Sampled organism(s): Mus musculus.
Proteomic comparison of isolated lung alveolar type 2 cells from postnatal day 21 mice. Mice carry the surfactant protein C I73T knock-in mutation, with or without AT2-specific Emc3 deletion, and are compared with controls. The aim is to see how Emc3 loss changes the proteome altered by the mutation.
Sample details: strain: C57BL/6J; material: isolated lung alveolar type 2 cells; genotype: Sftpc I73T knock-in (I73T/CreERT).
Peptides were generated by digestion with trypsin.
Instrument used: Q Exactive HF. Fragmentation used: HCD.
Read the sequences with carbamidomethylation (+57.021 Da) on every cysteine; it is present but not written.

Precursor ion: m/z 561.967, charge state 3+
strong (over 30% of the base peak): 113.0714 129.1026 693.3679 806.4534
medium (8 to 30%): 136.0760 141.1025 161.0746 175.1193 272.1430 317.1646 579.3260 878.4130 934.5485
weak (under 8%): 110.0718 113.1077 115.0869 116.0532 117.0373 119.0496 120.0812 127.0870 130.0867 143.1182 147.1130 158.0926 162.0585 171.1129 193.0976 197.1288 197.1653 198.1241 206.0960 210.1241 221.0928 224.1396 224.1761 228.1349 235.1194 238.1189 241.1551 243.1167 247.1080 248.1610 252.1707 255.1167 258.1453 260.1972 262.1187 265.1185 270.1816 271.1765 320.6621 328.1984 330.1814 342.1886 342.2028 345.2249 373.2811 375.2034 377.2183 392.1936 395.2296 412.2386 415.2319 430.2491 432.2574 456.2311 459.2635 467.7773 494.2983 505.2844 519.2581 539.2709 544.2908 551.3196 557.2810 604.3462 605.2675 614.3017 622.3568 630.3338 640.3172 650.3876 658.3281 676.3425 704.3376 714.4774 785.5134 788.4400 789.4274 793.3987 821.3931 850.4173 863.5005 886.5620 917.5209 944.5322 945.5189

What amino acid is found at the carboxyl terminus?
K = lysine.

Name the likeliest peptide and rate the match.
#1 RANNTTYGLAAGVFTK (prob. 0.99)

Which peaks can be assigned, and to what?
120.0812	imm(F)
129.1026	y(1)-H2O
130.0867	y(1)-NH3
136.0760	imm(Y)
147.1130	y(1)
248.1610	y(2)
320.6621	b(6)-H2O++
342.1886	b(3)
377.2183	y(3)-H2O
395.2296	y(3)
432.2574	y(9)++
456.2311	b(4)
494.2983	y(4)
539.2709	b(5)-H2O
551.3196	y(5)
557.2810	b(5)
604.3462	y(6)-H2O
622.3568	y(6)
630.3338	a(6)
640.3172	b(6)-H2O
658.3281	b(6)
793.3987	a(7)
821.3931	b(7)
850.4173	a(8)
863.5005	y(9)
878.4130	b(8)

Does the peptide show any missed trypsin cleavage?
1; cleavage was missed after R1.

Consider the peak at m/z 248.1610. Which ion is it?
m/z 248.1610: y(2), the last 2 residues (TK), charge 1+.